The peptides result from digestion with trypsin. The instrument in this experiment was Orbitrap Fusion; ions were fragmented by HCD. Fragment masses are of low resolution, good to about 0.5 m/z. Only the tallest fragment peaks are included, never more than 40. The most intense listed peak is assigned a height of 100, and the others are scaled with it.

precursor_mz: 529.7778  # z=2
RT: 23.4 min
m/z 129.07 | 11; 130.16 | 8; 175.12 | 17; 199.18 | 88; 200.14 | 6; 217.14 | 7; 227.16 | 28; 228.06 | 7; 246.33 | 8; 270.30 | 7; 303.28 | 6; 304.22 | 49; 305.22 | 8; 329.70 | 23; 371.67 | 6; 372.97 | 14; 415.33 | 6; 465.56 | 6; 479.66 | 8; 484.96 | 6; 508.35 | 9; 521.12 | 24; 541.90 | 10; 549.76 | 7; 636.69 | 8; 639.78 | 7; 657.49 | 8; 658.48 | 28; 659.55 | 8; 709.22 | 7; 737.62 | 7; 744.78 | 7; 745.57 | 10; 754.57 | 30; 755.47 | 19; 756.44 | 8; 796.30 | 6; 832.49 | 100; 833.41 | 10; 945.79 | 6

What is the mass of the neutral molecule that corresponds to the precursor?
Subtract 1.00728 from the m/z and multiply the result by 2: 1057.541 Da.

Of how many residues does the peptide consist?
Number of residues: 9.

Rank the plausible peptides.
{"LISSPEEQR": "99%"}

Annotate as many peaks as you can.
832.49 (y7), 199.18 (a2), 227.16 (b2), 658.48 (y5), 521.12 (prec-H2O++), 329.70 (y5++), 175.12 (y1), 745.57 (y6), 833.41 (y7 isotope), 659.55 (y5 isotope), 303.28 (y2), 415.33 (y3-NH3)

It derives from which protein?
MCP four helix bundle domain-containing protein (KEC54_11820, A0AAX3WNM8), residues 100 to 108; it is shared, with other genes numbering 2.

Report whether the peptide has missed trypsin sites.
None.

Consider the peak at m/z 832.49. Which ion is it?
m/z 832.49 is identified as y7, representing the last 7 residues (SSPEEQR), charge 1+.

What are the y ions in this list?
y1, y2, y5, y6 and y7.